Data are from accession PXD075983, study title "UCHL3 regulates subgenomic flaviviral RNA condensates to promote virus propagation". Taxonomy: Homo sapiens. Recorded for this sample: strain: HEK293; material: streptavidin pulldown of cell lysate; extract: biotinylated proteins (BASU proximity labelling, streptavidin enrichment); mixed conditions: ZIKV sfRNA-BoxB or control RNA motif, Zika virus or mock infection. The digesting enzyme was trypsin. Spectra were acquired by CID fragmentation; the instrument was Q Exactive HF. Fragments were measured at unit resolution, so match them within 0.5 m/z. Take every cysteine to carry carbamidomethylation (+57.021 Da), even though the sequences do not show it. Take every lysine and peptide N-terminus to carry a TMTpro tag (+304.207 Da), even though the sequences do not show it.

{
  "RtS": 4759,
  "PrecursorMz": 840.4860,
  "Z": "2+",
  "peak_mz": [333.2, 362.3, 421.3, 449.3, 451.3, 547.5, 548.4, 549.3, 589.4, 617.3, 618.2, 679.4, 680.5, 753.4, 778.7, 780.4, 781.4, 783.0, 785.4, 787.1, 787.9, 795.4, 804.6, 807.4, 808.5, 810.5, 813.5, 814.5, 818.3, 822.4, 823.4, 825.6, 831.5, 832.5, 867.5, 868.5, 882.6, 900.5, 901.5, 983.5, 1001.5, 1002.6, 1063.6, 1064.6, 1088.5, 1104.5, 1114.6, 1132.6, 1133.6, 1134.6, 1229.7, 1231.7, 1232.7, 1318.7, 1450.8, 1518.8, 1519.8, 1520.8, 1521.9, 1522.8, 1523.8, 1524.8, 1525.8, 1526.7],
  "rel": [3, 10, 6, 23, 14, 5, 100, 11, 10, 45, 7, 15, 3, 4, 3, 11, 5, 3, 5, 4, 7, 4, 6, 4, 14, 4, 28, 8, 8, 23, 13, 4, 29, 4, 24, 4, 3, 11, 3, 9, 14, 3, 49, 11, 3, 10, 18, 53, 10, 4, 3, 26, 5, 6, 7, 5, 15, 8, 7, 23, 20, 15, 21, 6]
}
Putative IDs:
  GSPAPVSTMPK (99%)
Theoretical neutral mass: 1678.9573 Da | Mass error: +0.1 ppm | Intensity explained: 70% | Backbone bonds with an ion: 8 of 10 | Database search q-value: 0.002 | Protein: Ataxin-2 (ATXN2, Q99700) | Species: Homo sapiens | Cleavage: one end was not made by the enzyme
Fragment ions: y1 at 451.3, y2 at 548.4, y3 at 679.4, y4 at 780.4, y5 at 867.5, y7 at 1063.6, y9 at 1231.7, y10 at 1318.7, b1 at 362.3, b2 at 449.3, b4 at 617.3, b6 at 813.5, b7 at 900.5, b8 at 1001.5, b9 at 1132.6, b10 at 1229.7, b6-H2O at 795.4, b7-H2O at 882.6, b8-H2O at 983.5, b9-H2O at 1114.6, a2 at 421.3, a4 at 589.4, a6 at 785.4, parent-H2O^2+ at 831.5, y2 isotope at 549.3, b4 isotope at 618.2, y3 isotope at 680.5, y4 isotope at 781.4, b6 isotope at 814.5, y5 isotope at 868.5, b7 isotope at 901.5, b8 isotope at 1002.6, y7 isotope at 1064.6, b9 isotope at 1133.6, y9 isotope at 1232.7